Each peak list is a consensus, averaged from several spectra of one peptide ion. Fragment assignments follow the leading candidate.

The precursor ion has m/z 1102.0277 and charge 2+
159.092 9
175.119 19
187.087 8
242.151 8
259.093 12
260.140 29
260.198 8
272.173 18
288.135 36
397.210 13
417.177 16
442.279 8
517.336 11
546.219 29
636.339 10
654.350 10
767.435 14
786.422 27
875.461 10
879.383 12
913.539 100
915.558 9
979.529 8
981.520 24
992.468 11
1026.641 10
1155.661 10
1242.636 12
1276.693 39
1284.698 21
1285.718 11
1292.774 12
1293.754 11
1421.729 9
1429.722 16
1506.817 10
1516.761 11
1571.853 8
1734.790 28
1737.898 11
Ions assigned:
| m/z | ion |
|---|---|
| 175.119 | y1 |
| 879.383 | y7 |
| 992.468 | y8 |
| 1429.722 | y12 |
| 1516.761 | y13 |
Match: KEQGN[Deamidated]ESPLNIIAC[Carbamidomethyl]ENMVR
Match probability: 0.90
PTMs: deamidation on N5 and carbamidomethylation on C14
Monoisotopic mass: 2202.0409 Da
Matched intensity: 10%
Protein: Mannitol-1-phosphate 5-dehydrogenase (mtlD, P09424)
Order not shown by the fragments: K1-E6, P8-I11, A13-V18

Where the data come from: The sample is from Escherichia coli. Fragmentation mode: HCD.